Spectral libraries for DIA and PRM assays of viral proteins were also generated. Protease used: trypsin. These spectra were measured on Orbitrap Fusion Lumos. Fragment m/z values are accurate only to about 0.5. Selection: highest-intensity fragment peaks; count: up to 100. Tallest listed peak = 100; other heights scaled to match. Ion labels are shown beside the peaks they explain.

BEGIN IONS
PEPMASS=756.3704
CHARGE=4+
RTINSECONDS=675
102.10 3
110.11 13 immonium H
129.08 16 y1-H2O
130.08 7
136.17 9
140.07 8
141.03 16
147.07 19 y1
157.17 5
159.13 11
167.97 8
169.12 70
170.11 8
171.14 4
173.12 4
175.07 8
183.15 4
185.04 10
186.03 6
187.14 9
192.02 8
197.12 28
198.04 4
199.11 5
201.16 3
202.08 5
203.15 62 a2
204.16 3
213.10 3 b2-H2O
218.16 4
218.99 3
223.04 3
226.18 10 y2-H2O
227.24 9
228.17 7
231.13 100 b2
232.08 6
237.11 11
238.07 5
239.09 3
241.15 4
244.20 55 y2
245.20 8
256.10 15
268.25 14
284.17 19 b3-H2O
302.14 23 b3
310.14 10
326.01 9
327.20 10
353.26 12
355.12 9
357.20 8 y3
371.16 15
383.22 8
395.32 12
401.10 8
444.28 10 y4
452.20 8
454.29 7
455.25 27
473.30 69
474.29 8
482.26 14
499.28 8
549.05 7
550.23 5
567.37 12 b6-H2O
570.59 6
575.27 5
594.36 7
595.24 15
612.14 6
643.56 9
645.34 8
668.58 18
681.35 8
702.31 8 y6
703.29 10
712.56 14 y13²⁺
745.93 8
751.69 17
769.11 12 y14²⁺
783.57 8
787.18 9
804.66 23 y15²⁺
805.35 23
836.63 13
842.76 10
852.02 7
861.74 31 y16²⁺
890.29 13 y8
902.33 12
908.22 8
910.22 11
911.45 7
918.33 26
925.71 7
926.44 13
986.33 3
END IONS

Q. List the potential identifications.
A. TEAPVSSVSNSLENALHTSAHSTEESLPK (firm)

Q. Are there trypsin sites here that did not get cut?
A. No missed cleavages.